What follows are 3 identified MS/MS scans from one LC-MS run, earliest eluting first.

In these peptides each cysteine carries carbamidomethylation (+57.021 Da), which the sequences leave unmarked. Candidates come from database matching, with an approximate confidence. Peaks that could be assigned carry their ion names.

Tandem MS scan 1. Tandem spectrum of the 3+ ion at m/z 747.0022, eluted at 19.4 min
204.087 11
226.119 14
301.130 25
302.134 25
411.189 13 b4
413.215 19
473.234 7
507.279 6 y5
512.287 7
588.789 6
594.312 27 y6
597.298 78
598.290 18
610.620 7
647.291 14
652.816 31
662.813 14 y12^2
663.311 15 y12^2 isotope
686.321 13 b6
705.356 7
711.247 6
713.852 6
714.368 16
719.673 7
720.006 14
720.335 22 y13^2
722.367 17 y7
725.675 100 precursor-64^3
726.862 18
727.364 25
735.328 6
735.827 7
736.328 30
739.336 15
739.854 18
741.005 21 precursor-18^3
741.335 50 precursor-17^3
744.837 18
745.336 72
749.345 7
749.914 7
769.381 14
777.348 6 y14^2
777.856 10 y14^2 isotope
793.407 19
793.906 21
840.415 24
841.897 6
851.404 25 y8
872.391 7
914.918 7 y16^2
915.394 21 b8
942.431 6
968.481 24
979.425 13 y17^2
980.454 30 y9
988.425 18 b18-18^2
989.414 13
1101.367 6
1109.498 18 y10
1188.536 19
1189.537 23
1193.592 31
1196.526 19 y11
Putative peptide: (-17.03)-QAVEM(+15.99)KNDKSEEEQSSSSVK
P(correct): 0.90
Also possible: none found
Mods: cyclisation to pyroglutamate on the N-terminus and oxidation on M5 | Matched intensity: 38%

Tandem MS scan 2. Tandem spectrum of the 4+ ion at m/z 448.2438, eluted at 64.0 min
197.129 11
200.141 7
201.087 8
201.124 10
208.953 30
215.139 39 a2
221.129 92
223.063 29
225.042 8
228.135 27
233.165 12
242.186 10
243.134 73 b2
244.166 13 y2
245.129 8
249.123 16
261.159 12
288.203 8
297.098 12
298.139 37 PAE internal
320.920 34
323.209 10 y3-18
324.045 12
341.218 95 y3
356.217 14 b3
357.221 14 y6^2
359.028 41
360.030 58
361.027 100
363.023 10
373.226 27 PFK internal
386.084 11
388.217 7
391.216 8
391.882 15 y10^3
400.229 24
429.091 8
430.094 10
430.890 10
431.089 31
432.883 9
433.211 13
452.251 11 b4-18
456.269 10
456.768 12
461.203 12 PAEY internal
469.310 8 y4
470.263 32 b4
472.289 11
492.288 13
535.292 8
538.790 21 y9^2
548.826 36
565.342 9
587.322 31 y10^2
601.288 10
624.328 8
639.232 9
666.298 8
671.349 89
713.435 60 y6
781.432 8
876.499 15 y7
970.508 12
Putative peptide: IEINFPAEYPFKPPK
P(correct): 0.99
Also possible: none found
Mods: none | Matched intensity: 36%

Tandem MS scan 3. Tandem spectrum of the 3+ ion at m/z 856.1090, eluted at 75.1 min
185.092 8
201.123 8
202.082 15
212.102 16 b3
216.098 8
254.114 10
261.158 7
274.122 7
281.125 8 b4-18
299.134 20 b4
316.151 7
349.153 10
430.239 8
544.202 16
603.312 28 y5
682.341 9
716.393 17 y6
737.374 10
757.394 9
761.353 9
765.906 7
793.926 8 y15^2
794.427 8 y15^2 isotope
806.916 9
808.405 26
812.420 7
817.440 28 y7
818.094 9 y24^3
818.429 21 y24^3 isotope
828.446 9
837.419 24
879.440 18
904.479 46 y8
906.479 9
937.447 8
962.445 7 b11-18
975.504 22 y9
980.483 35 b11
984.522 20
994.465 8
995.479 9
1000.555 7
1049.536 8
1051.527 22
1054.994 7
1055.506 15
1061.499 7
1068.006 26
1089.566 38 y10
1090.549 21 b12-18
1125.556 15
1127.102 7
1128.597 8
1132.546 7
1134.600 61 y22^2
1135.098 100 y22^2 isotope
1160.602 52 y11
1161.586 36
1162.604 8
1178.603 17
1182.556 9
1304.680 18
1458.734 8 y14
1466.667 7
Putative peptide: GGPSPGDVEAIKNAIANASTLAEVER
P(correct): 0.90
Also possible: none found
Mods: none | Matched intensity: 52%

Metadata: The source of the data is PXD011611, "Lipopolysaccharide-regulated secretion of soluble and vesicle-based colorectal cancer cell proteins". This one is from Homo sapiens. Conditioned medium collected after 18 h ± LPS, concentrated, ultracentrifuged into EV pellet and soluble fraction; SDS-PAGE, lanes cut in 3 slices, in-gel trypsin digestion; nanoLC C18 60 min gradient, Q Exactive top-10 HCD DDA. Conditions of this sample: health: colorectal cancer. The digest was prepared with trypsin. Spectra were acquired by HCD fragmentation; the instrument was Q Exactive.